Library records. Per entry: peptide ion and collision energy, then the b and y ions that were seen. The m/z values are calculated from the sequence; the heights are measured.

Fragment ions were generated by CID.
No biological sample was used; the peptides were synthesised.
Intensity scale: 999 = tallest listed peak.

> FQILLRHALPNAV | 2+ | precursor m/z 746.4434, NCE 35
276.134	43	b2
303.166	6	y3
361.203	1	y7++
386.247	1	b6++
389.218	30	b3
400.219	341	y4
439.254	1	y8++
454.777	3	b7++
490.295	19	b8++
502.302	17	b4
513.303	113	y5
546.837	41	b9++
552.338	7	y10++
584.340	7	y6
595.364	35	b10++
608.880	44	y11++
615.386	18	b5
652.385	134	b11++
672.909	7	y12++
687.904	360	b12++
721.399	41	y7
771.488	59	b6
877.500	78	y8
908.547	59	b7
979.584	207	b8
990.584	67	y9
1092.668	999	b9
1103.668	62	y10
1189.720	2	b10
1216.752	51	y11
1303.763	1	b11
1344.811	1	y12
1374.800	1	b12

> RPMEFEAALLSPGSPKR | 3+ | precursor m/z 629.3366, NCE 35
244.153	27	y4++
254.161	13	b2
303.214	15	y2
321.190	215	y6++
331.160	1	b5++
364.706	210	y7++
385.202	38	b3
395.681	11	b6++
400.267	63	y3
421.248	64	y8++
431.200	98	b7++
466.718	449	b8++
477.790	52	y9++
487.299	56	y4
513.309	48	y10++
514.244	75	b4
523.260	642	b9++
544.320	262	y5
548.827	31	y11++
579.802	331	b10++
613.349	46	y12++
623.318	191	b11++
641.373	999	y6
661.313	22	b5
671.845	29	b12++
686.883	34	y13++
700.356	29	b13++
728.405	715	y7
743.872	24	b14++
751.404	19	y14++
790.355	71	b6
792.398	11	b15++
816.924	48	y15++
841.489	296	y8
856.445	44	b16++
861.392	100	b7
865.451	32	y16++
932.429	379	b8
954.573	66	y9
1025.610	14	y10
1045.514	414	b9
1096.647	7	y11
1158.598	105	b10
1245.630	92	b11

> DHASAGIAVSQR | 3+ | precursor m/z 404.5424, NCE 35
127.050	1	b2++
152.092	1	y2++
175.119	26	y1
195.608	20	y3++
245.143	315	y4++
253.093	10	b2
280.661	497	y5++
303.178	153	y2
324.130	3	b3
326.656	205	b7++
337.203	32	y6++
362.175	999	b8++
365.714	8	y7++
390.210	956	y3
411.709	223	b9++
455.225	255	b10++
480.267	9	y10++
482.199	13	b5
489.278	717	y4
519.254	32	b11++
539.221	143	b6
560.315	258	y5
652.305	498	b7
673.399	1	y6
723.342	429	b8
822.410	12	b9
909.442	1	b10

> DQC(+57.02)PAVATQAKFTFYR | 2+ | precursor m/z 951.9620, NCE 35
338.182	33	y2
404.123	137	b3
485.251	77	y3
501.176	8	b4
530.782	2	y8++
572.213	56	b5
581.306	13	y9++
586.298	178	y4
616.825	22	y10++
659.316	7	b12++
666.359	44	y11++
671.282	104	b6
701.878	32	y12++
709.840	6	b13++
733.367	298	y5
742.319	123	b7
750.404	973	y13++
783.375	12	b14++
830.419	704	y14++
843.367	42	b8
861.462	177	y6
864.906	7	b15++
894.448	999	y15++
932.499	214	y7
971.425	109	b9
1042.462	103	b10
1060.557	150	y8
1161.605	380	y9
1170.557	40	b11
1232.642	932	y10
1317.626	79	b12
1331.711	213	y11
1402.748	47	y12
1418.673	29	b13
1499.801	400	y13
1565.742	17	b14
1659.831	28	y14
1728.805	21	b15

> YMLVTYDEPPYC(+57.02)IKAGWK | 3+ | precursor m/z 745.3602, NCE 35
231.129	4	y4++
295.111	174	b2
295.176	174	y5++
333.192	11	y2
390.214	8	y3
408.195	156	b3
431.734	14	y7++
461.251	14	y4
507.264	88	b4
513.266	19	y8++
589.346	10	y5
608.311	52	b5
610.318	195	y10++
674.840	59	y11++
702.430	37	y6
732.353	187	y12++
771.375	26	b6
813.885	303	y13++
862.460	28	y7
864.409	999	y14++
886.401	27	b7
887.415	29	b14++
913.943	607	y15++
922.934	7	b15++
951.444	6	b16++
1015.444	25	b8
1025.524	7	y8
1036.005	48	y17++
1044.484	28	b17++
1112.497	5	b9
1122.576	5	y9
1219.629	16	y10
1348.672	9	y11

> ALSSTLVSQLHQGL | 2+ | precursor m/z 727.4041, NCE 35
272.160	18	b3
317.182	54	y3
359.193	7	b4
441.246	3	y8++
454.241	284	y4
460.240	38	b5
497.788	6	y9++
548.311	9	y10++
567.325	357	y5
569.317	18	b11++
573.324	153	b6
591.828	13	y11++
633.346	45	b12++
635.344	121	y12++
661.857	130	b13++
672.393	257	b7
691.886	16	y13++
695.383	241	y6
759.425	74	b8
782.416	999	y7
881.484	584	y8
887.483	165	b9
994.568	191	y9
1000.567	213	b10
1095.616	77	y10
1137.626	135	b11
1182.648	43	y11
1265.685	4	b12
1269.680	44	y12
1322.706	4	b13

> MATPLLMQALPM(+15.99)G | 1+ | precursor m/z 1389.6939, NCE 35
433.212	5	y4
514.269	3	b5
627.353	14	b6
632.307	26	y6
758.394	12	b7
763.348	4	y7
876.432	11	y8
886.453	43	b8
957.490	188	b9
989.516	6	y9
1070.574	999	b10
1086.569	72	y10
1167.626	31	b11
1187.616	16	y11
1314.662	76	b12

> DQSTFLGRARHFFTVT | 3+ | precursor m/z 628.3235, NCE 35
219.134	24	y2
244.093	55	b2
320.182	10	y3
331.125	15	b3
376.192	5	y6++
432.173	12	b4
453.227	8	b8++
454.243	14	y7++
467.250	16	y4
566.797	34	b10++
567.812	74	y9++
596.323	62	y10++
614.318	50	y5
635.326	29	b11++
652.865	38	y11++
692.325	26	b6
708.860	55	b12++
726.399	174	y12++
749.346	20	b7
751.377	63	y6
776.923	108	y13++
782.394	272	b13++
820.439	688	y14++
832.918	691	b14++
882.452	999	b15++
884.468	38	y15++
905.448	6	b8
907.478	8	y7
976.485	2	b9
978.516	6	y8
1132.586	2	b10
1134.617	3	y9

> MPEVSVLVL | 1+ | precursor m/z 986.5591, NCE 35
344.254	4	y3
358.143	27	b3
443.323	7	y4
457.212	102	b4
530.355	84	y5
544.244	41	b5
629.423	63	y6
643.312	173	b6
756.396	500	b7
758.466	7	y7
855.464	999	b8
855.519	999	y8

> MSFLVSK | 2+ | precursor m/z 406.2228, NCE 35
147.113	15	y1
219.080	250	b2
234.145	61	y2
297.186	17	y5++
333.213	68	y3
340.703	4	y6++
366.148	27	b3
446.297	94	y4
479.232	29	b4
578.301	24	b5
593.366	732	y5
665.333	11	b6
680.398	999	y6

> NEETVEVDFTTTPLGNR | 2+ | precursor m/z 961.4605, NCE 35
289.162	9	y2
346.183	63	y3
373.135	43	b3
430.235	3	y8++
459.267	15	y4
474.183	35	b4
556.320	999	y5
561.283	5	y10++
573.251	71	b5
657.368	420	y6
675.338	10	y12++
702.294	102	b6
758.416	310	y7
775.396	24	y14++
801.362	157	b7
839.918	32	y15++
859.463	437	y8
904.439	65	y16++
916.389	202	b8
1006.532	238	y9
1063.458	148	b9
1121.559	586	y10
1164.505	166	b10
1220.627	268	y11
1265.553	70	b11
1349.670	571	y12
1366.601	221	b12
1448.738	67	y13
1463.654	9	b13
1549.786	72	y14
1576.738	50	b14
1633.759	6	b15
1678.828	9	y15
1747.802	25	b16
1807.871	5	y16

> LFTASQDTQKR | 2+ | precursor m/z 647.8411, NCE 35
261.160	91	b2
303.214	55	y2
362.207	87	b3
388.206	28	y6++
431.723	136	y7++
433.245	22	b4
467.241	159	y8++
517.765	999	y9++
520.277	33	b5
532.320	363	y4
591.299	373	y10++
648.335	2	b6
763.362	73	b7
775.406	186	y6
862.438	498	y7
864.410	23	b8
933.475	227	y8
992.468	32	b9
1034.522	364	y9
1120.563	44	b10
1181.591	6	y10

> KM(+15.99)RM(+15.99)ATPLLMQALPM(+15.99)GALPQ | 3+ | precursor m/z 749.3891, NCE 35
244.129	92	y2
276.138	1	b2
290.141	1	b4++
357.213	9	y3
376.183	2	b6++
428.250	1	y4
432.239	1	b3
481.252	3	b8++
485.272	1	y5
537.794	7	b9++
579.274	3	b4
603.314	15	b10++
632.307	4	y6
650.311	8	b5
667.343	20	b11++
729.360	40	y7
759.404	31	b13++
842.444	11	y8
848.412	3	b7
881.448	8	b15++
909.958	11	b16++
913.481	8	y9
945.477	76	b17++
986.015	18	y18++
1002.019	999	b18++
1041.540	19	y10
1050.545	40	b19++
1059.533	4	y19++
1074.580	3	b9
1172.580	2	y11
1205.620	1	b10
1285.664	1	y12
1333.679	1	b11
1398.748	1	y13
1404.716	1	b12
1495.801	1	y14
1517.800	1	b13